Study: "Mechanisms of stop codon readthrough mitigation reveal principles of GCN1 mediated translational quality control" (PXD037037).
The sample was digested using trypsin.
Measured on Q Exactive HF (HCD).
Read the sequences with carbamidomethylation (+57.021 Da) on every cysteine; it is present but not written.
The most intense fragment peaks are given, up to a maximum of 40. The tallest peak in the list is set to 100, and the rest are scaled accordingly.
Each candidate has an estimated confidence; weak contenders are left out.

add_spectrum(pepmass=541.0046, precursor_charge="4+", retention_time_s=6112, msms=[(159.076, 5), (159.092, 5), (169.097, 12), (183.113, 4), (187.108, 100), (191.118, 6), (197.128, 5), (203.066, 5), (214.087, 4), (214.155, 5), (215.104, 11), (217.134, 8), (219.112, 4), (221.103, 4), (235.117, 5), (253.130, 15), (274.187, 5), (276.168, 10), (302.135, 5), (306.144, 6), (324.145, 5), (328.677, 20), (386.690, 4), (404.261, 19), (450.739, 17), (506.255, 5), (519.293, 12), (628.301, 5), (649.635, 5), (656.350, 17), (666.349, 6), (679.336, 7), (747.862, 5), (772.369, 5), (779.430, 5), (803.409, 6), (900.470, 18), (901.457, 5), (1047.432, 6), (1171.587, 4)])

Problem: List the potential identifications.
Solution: DVSAFM(ox)HWAAEPFHDTRK (99%)

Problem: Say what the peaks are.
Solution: {"404.261": "y3", "519.293": "y4", "656.350": "y5", "328.677": "y5++", "803.409": "y6", "900.470": "y7", "450.739": "y7++", "1171.587": "y10", "679.336": "y11++", "747.862": "y12++", "649.635": "y16+++", "215.104": "b2", "302.135": "b3", "506.255": "y8-H2O++", "187.108": "a2", "159.076": "int SA", "191.118": "int AF-CO", "219.112": "int AF", "306.144": "int SAF", "324.145": "int HW", "159.092": "immonium W"}

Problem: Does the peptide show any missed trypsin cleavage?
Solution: 1: after R17.

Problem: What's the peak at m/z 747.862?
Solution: The ion observed at m/z 747.862 is y12++. It represents the last 12 residues (HWAAEPFHDTRK), charge 2+.

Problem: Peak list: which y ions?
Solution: y3, y4, y5, y6, y7, y10, y11, y12 and y16.

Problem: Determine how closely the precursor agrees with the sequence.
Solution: That is an error of +2.1 ppm, since the calculated m/z is 541.0035.